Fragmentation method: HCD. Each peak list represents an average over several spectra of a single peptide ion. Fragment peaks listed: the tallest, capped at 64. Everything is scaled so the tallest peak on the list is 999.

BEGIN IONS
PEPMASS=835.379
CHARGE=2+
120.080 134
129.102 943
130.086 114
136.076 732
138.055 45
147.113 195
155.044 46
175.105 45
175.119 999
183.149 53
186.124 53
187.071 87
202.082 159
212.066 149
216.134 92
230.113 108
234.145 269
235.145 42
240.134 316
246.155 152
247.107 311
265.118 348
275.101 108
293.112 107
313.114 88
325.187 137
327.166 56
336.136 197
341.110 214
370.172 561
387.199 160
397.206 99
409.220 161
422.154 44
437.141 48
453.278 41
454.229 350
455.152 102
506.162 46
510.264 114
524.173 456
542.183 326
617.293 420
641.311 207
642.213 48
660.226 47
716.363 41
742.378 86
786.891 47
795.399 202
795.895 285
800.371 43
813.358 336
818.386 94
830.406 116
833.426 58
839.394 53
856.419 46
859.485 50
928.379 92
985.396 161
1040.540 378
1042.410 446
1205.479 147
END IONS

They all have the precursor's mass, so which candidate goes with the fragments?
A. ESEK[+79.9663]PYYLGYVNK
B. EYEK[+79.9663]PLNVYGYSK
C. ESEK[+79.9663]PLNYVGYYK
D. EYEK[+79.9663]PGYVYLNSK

EYEK[+79.9663]PLNVYGYSK, labeled B.

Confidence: very high, 99%
Marked peaks: {"y(1)-H2O": 129.102, "immonium Y": 136.076, "y(5)": 617.293, "y(9)": 1040.540, "y(4)": 454.229, "a(2)": 265.118, "y(2)": 234.145, "y(1)": 147.113, "internal PLN": 325.187, "y(7)": 830.406, "y(1)-NH3": 130.086, "b(2)-H2O": 275.101, "b(2)": 293.112, "y(3)": 397.206, "y(2)-H2O": 216.134, "b(3)": 422.154, "y(2) isotope": 235.145, "y(6)": 716.363}